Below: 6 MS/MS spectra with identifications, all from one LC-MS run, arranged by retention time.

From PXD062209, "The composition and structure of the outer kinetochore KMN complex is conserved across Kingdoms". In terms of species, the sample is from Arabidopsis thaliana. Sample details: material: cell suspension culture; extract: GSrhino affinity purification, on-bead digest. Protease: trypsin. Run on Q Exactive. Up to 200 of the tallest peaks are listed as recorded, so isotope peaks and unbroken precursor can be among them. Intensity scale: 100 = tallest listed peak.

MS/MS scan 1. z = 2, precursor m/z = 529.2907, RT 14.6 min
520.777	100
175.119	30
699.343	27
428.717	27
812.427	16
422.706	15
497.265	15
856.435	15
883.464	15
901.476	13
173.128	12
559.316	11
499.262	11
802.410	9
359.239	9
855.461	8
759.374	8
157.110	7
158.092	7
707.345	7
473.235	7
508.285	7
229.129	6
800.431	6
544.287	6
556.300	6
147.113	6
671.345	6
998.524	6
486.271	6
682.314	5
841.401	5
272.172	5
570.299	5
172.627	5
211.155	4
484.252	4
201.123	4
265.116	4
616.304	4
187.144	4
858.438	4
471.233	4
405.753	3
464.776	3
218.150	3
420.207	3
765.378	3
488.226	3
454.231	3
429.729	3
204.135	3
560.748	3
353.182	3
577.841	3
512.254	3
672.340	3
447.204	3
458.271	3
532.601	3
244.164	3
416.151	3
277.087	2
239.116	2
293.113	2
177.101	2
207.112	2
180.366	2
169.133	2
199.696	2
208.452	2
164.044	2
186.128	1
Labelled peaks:
157.110	y1-H2O
158.092	y1-NH3
175.119	y1
229.129	y2-NH3
359.239	y3
499.262	b4
520.777	p-NH3++
559.316	y5
570.299	b5
671.345	a6
682.314	b6-NH3
699.343	b6
802.410	y7
812.427	b7
883.464	b8
901.476	y8
Top candidate: RVNEAELAR
Certainty: almost certain, 99%
Share of listed intensity explained: 50%

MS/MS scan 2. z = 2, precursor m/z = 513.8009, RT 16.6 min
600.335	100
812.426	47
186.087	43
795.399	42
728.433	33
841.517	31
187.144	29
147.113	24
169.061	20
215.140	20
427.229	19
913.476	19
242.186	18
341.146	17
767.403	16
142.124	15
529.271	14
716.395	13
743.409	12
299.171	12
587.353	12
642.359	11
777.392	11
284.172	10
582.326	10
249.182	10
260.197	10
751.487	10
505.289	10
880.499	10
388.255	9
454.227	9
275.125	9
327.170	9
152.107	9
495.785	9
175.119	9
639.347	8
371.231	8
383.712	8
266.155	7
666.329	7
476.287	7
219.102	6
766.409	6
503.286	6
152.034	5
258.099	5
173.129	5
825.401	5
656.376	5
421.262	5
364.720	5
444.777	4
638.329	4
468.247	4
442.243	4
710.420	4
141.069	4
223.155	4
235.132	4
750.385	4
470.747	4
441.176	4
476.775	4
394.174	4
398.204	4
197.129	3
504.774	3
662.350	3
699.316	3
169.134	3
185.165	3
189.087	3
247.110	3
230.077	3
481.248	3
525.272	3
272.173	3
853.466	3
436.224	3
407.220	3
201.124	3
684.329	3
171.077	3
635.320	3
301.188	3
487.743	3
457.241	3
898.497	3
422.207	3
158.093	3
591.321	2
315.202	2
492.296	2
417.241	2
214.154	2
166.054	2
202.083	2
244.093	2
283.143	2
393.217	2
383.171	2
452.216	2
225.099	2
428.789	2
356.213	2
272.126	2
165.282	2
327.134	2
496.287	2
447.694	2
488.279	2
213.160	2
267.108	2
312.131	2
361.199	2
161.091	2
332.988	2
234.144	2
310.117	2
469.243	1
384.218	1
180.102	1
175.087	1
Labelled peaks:
147.113	y1
158.093	a2
169.061	b2-NH3
186.087	b2
242.186	y2-H2O
260.197	y2
299.171	b3
341.146	int PDQ
364.720	y6++
371.231	y3-NH3
388.255	y3
421.262	y7++
454.227	int PDQL
469.243	int KPDQ
476.287	y8-H2O++
476.775	y8-NH3++
503.286	y4
505.289	p-NH3++
582.326	y5-H2O
600.335	y5
639.347	b6
710.420	y6-H2O
728.433	y6
750.385	b7-NH3
767.403	b7
841.517	y7
880.499	b8
Top candidate: GQLKPDQLK
Certainty: almost certain, 99%
Share of listed intensity explained: 42%

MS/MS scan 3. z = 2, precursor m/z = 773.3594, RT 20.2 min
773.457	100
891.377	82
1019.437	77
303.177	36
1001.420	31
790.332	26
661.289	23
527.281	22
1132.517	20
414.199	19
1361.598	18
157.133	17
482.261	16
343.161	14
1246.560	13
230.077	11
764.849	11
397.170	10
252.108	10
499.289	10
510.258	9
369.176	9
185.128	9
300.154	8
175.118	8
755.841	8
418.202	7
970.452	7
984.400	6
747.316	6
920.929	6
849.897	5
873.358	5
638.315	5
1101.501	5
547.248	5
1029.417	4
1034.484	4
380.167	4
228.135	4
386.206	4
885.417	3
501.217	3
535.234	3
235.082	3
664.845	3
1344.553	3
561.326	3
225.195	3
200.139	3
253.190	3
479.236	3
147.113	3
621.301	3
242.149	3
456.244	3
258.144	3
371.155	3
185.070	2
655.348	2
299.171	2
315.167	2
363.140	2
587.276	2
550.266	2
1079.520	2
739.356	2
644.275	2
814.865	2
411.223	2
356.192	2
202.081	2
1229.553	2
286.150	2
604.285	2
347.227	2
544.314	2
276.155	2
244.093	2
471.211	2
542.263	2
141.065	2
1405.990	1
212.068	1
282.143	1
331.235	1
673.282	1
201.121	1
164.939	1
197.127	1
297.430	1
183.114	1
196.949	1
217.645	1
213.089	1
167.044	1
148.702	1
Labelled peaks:
157.133	a2
175.118	y1
185.128	b2
200.139	int NL-CO
202.081	int DN-CO
228.135	int NL
230.077	int DN
242.149	int LQ
244.093	int EN
282.143	b3-H2O
286.150	y2-NH3
300.154	b3
303.177	y2
343.161	int LDN
356.192	int NLQ
386.206	a4
397.170	b4-NH3
414.199	b4
418.202	y3
456.244	int LDNL
499.289	a5
501.217	y8-H2O++
510.258	b5-NH3
527.281	b5
547.248	y4
638.315	b6-NH3
655.348	b6
661.289	y5
739.356	b7-NH3
764.849	p-NH3++
790.332	y6
873.358	y7-H2O
885.417	b8
891.377	y7
1001.420	y8-H2O
1019.437	y8
1132.517	y9
1229.553	y10-NH3
1246.560	y10
1344.553	y11-NH3
1361.598	y11
Top candidate: ALDNLQTENEDQR
Certainty: almost certain, 99%
Share of listed intensity explained: 67%

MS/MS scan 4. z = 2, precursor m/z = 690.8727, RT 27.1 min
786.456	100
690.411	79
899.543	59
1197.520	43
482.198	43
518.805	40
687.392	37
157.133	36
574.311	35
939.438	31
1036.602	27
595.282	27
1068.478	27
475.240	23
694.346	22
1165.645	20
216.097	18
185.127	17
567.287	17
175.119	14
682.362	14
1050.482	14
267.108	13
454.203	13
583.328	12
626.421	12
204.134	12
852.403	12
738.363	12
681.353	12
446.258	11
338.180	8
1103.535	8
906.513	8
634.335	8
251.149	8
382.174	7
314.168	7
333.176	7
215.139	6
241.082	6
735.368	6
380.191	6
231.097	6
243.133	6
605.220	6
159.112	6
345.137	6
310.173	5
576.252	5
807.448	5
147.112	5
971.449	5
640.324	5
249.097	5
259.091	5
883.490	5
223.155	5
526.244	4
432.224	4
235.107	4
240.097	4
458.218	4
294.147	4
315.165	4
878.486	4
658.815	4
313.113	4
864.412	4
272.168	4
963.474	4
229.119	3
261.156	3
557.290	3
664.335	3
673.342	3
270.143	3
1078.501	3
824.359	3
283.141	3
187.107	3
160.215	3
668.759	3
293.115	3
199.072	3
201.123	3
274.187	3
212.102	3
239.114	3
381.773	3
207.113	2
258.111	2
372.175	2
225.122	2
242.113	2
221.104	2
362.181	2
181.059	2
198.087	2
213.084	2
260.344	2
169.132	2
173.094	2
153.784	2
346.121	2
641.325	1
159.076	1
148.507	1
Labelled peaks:
175.119	y1
198.087	b2-H2O
199.072	b2-NH3
216.097	b2
223.155	int HI-CO
239.114	int EH-CO
249.097	int EH-H2O
251.149	int HI
267.108	int EH
338.180	y2
345.137	b3
362.181	int EHI-H2O
380.191	int EHI
454.203	a4
458.218	y3-NH3
475.240	y3
482.198	b4
518.805	y8++
567.287	a5
574.311	y4
583.328	y9++
595.282	b5
682.362	p-NH3++
687.392	y5
694.346	b6
786.456	y6
899.543	y7
1036.602	y8
1165.645	y9
Top candidate: SQEHIVLVHYR
Certainty: almost certain, 99%
Share of listed intensity explained: 50%
Likely interfering peptide: ALEESNYELEGK, 2+, precursor 691.33. Ions: y1 147.112, b2 185.127, y2 204.134, b3 314.168, y3 333.176, y4 446.258, y6 738.363, y7 852.403, y8 939.438, y9 1068.478, y10 1197.520

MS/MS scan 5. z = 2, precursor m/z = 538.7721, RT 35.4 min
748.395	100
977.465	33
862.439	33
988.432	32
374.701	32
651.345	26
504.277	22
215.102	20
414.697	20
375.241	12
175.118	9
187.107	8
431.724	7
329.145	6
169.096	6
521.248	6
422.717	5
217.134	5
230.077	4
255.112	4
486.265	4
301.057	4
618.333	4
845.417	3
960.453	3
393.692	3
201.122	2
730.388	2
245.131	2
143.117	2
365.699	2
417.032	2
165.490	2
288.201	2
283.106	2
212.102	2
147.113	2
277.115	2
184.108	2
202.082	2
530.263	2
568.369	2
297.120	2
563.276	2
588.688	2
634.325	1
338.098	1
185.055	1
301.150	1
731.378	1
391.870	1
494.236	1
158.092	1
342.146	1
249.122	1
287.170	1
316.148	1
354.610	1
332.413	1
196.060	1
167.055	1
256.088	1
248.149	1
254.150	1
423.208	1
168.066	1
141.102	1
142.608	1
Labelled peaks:
158.092	y1-NH3
175.118	y1
184.108	int NP-CO
187.107	a2
201.122	int SI
202.082	int DN-CO
212.102	int NP
215.102	b2
230.077	int DN
249.122	int FE-CO
277.115	int FE
288.201	y2
301.150	a3
329.145	b3
365.699	y6-H2O++
374.701	y6++
422.717	y7-H2O++
423.208	y7-NH3++
431.724	y7++
486.265	y4-H2O
504.277	y4
530.263	p-NH3++
651.345	y5
730.388	y6-H2O
748.395	y6
845.417	y7-NH3
862.439	y7
977.465	y8
Top candidate: VDNPFESIR
Certainty: almost certain, 99%
Share of listed intensity explained: 71%

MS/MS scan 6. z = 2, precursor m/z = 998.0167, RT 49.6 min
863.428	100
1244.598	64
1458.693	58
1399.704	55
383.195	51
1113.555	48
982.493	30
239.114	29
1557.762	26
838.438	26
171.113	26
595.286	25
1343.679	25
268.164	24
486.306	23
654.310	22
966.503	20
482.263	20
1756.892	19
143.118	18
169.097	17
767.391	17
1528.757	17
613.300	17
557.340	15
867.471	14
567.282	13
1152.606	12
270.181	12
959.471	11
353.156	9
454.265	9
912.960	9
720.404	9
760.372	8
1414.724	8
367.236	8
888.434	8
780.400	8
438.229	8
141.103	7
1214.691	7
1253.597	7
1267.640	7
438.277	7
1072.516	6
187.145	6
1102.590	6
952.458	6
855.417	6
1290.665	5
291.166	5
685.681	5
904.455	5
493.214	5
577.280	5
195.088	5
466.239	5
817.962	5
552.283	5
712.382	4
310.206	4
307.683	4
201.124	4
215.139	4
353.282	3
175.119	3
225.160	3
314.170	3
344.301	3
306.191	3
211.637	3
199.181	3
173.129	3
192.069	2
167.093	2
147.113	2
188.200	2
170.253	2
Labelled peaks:
141.103	int PA-CO
143.118	a2
147.113	y1
169.097	int PA
171.113	b2
173.129	int LS-CO
201.124	int LS
268.164	int VPA
270.181	b3
291.166	y3
314.170	int VDV
367.236	b4
383.195	int PAVD
438.229	y4
438.277	b5
482.263	int PAVDV
493.214	int DVMF
567.282	y5
613.300	int PAVDVM
654.310	y6
767.391	y7
838.438	y8
863.428	y16++
904.455	y17-NH3++
912.960	y17++
966.503	y9
1113.555	y10
1244.598	y11
1343.679	y12
1458.693	y13
1557.762	y14
Top candidate: AVVPAVDVMFQALSEFGSK
Certainty: almost certain, 99%
Share of listed intensity explained: 60%